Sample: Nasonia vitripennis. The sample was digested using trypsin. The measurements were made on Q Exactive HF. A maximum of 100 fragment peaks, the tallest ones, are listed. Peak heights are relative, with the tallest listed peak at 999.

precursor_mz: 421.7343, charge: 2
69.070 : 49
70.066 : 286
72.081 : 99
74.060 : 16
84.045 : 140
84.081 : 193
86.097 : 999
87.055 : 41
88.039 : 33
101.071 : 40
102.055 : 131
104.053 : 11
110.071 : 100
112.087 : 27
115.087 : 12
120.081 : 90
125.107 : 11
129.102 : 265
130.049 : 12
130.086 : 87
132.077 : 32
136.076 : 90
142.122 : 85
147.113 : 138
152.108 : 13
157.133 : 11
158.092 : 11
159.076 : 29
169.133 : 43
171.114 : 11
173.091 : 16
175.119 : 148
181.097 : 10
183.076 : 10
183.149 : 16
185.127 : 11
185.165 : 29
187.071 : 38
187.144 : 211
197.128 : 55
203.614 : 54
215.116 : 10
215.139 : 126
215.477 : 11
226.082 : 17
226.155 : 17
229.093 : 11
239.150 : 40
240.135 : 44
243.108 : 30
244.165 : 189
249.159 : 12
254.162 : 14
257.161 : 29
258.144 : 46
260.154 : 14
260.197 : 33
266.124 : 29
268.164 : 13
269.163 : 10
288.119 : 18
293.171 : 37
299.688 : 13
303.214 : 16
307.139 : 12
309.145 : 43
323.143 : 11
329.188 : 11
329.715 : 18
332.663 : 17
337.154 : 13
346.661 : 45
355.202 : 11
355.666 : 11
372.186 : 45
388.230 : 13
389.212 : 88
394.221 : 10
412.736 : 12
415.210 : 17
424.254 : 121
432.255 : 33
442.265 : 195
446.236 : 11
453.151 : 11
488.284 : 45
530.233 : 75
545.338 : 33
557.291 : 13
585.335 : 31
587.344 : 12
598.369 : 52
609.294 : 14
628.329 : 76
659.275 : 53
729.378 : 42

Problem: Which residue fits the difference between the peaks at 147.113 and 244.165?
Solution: The observed gap, 97.052, agrees with the residue mass of proline (P), 97.053.

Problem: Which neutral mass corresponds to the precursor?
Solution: The m/z less the proton mass (1.00728), all multiplied by 2, is 841.454 Da.

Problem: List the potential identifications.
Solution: ITADPTPK [99%]

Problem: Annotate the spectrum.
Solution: P immonium at 70.066, T immonium at 74.060, K-NH3 immonium at 84.081, L/I immonium at 86.097, D immonium at 88.039, y(1)-H2O at 129.102, y(1)-NH3 at 130.086, y(1) at 147.113, int(AD-CO) at 159.076, int(TA) at 173.091, int(AD) at 187.071, a(2) at 187.144, b(2)-H2O at 197.128, b(2) at 215.139, y(2)-H2O at 226.155, y(2) at 244.165, b(3)-H2O at 268.164, int(TAD) at 288.119, y(4)-H2O at 424.254, y(4) at 442.265, y(5) at 557.291, y(6) at 628.329, y(7) at 729.378

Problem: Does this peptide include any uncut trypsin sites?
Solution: There are none.